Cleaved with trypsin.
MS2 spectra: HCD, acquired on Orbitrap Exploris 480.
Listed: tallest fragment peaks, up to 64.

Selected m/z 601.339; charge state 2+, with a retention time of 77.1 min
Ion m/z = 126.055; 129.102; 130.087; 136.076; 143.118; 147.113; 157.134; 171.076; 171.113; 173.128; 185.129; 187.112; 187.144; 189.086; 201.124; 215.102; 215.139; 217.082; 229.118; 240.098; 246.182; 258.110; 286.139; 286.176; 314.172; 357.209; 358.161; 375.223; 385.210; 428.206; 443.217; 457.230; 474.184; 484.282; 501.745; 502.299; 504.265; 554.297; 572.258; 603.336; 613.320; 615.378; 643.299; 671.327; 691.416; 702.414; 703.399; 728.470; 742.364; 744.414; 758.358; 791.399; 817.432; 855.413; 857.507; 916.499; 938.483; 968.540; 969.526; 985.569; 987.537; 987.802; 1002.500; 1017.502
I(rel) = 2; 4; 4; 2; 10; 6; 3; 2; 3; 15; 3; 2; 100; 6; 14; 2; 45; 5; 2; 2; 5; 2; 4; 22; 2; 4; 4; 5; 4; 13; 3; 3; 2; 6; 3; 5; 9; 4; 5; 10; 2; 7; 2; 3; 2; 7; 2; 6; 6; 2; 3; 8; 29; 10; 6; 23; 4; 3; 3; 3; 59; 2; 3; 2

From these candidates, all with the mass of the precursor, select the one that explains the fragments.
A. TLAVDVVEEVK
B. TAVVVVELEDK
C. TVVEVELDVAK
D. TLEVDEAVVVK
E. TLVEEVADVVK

Pick A, TLAVDVVEEVK. Matches among the b and y ions: 10 for A, 2 for B, 2 for C, 5 for D and 4 for E.

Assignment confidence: 99%
Explained peaks: 129.102 y1-H2O; 130.087 y1-NH3; 143.118 AV-CO internal; 147.113 y1; 157.134 LA-CO internal; 171.113 AV internal; 185.129 LA internal; 187.144 a2; 201.124 VE-CO internal; 215.102 VD internal; 215.139 b2; 229.118 VE internal; 246.182 y2; 286.139 AVD internal; 286.176 b3; 314.172 VDV internal; 357.209 y3-H2O; 358.161 VEE internal; 375.223 y3; 385.210 AVDV internal; 443.217 DVVE internal; 457.230 VVEE internal; 504.265 y4; 603.336 y5; 817.432 y7; 916.499 y8; 938.483 b9-H2O; 969.526 y9-H2O; 987.537 y9